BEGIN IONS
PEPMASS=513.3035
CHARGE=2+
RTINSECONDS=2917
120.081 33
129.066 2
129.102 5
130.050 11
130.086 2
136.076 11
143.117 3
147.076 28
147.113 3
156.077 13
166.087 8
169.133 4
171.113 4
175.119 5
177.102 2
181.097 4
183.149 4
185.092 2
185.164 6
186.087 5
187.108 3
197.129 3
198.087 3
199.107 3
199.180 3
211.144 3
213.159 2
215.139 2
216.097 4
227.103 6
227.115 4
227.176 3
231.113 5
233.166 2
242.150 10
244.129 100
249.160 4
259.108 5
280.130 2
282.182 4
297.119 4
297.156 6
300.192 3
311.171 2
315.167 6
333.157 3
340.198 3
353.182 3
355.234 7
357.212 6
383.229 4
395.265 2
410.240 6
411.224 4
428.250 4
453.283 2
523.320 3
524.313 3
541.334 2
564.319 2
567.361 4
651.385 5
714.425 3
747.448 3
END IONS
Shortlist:
1. QSVLLQLPQ [99%]
Monoisotopic mass: 1024.5917 Da; Explained intensity: 59%; Cleavages seen: 7 of 8; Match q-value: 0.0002; Protein match: Prohibitin 1 (Phb1, P67778); Protein's organism: Mus musculus; Measured neutral mass: 1024.592 Da; Cleavage: one end was not made by the enzyme; Residues whose order the peaks leave open: Q1-S2
Fragment ions: 129.07 = y1-H2O, 130.05 = y1-NH3, 147.08 = y1, 183.15 = int(LP-CO), 185.16 = int(VL-CO), 187.11 = int(SV), 198.09 = b2-H2O, 199.18 = int(LL-CO), 211.14 = int(LP), 213.16 = int(VL), 216.10 = b2, 227.10 = y2-NH3, 227.18 = int(LL), 242.15 = int(LQ), 244.13 = y2, 282.18 = int(SVL-H2O), 297.16 = b3-H2O, 300.19 = int(SVL), 315.17 = b3, 355.23 = int(LLQ), 357.21 = y3, 410.24 = b4-H2O, 411.22 = b4-NH3, 428.25 = b4, 523.32 = b5-H2O, 524.31 = b5-NH3, 541.33 = b5, 651.39 = b6-H2O

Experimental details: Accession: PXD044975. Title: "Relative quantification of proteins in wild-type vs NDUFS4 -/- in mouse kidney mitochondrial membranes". Source species: Mus musculus. Experimental condition: material: kidney mitochondrial membranes; genotype: wild type; health: healthy; time: age 4-5 weeks. The protease used was trypsin. Data were collected with HCD fragmentation on Q Exactive HF.